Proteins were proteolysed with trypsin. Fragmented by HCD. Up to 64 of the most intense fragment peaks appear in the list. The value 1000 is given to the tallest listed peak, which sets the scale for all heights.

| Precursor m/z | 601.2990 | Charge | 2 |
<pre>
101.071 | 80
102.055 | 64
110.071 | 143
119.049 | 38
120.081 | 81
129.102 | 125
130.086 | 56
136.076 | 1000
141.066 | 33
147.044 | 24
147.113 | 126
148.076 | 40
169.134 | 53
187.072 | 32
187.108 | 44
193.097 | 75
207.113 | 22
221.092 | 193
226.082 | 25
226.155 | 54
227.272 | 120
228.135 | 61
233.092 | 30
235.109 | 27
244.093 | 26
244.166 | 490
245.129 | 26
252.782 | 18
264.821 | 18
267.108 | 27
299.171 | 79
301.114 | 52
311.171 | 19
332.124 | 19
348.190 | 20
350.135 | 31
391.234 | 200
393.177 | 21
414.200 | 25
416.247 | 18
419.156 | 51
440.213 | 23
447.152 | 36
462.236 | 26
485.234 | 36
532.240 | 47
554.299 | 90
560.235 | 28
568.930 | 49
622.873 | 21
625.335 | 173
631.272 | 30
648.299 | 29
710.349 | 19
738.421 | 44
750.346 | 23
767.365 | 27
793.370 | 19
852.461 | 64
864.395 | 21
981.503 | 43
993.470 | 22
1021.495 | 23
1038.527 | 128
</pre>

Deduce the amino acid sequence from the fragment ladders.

With m/z 601.2990 and charge 2+, the precursor has a neutral mass of 1200.583 Da.

y series, C-terminal end first, starting from the mass of water plus a proton (19.018):
y1 147.113: +128.095 = K
y2 244.166: +97.053 = P
y3 391.234: +147.068 = F
y4 554.299: +163.065 = Y
y5 625.335: +71.036 = A
y6 738.421: +113.086 = L/I
y7 852.461: +114.040 = N
y8 981.503: +129.042 = E
y9 1038.527: +57.024 = G
Gap between the last y ion and the whole peptide (MH+): 163.06 = Y

b series, N-terminal residue first, counted from a proton (1.007):
b2 221.092: +220.085 = a mass that would fit G + Y
b3 350.135: +129.043 = E
b? 648.299: +298.164 = an unassigned stretch

The peptide YGENLAYFPK is the match, with a theoretical mass of 1200.582 Da. The steps do not tell L from I, so the letters chosen there are not shown by the ladders.

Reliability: 99%
Peaks accounted for: 136.076 = immonium Y | 244.166 = y2 | 391.234 = y3 | 221.092 = b2 | 625.335 = y5 | 1038.527 = y9 | 147.113 = y1 | 129.102 = y1-H2O | 554.299 = y4 | 120.081 = immonium F | 299.171 = int NLA | 193.097 = a2 | 102.055 = immonium E | 852.461 = y7 | 228.135 = int NL | 130.086 = y1-NH3 | 226.155 = y2-H2O | 301.114 = int GEN | 738.421 = y6 | 981.503 = y8 | 447.152 = b4-NH3 | 187.072 = int GE | 350.135 = b3 | 631.272 = b6-NH3 | 648.299 = b6 | 560.235 = b5-NH3 | 235.109 = int AY | 462.236 = int NLAY | 245.129 = int FP | 244.093 = int EN | 414.200 = int GENL | 226.082 = int EN-H2O | 1021.495 = y9-NH3 | 207.113 = int AY-CO | 348.190 = int LAY | 332.124 = b3-H2O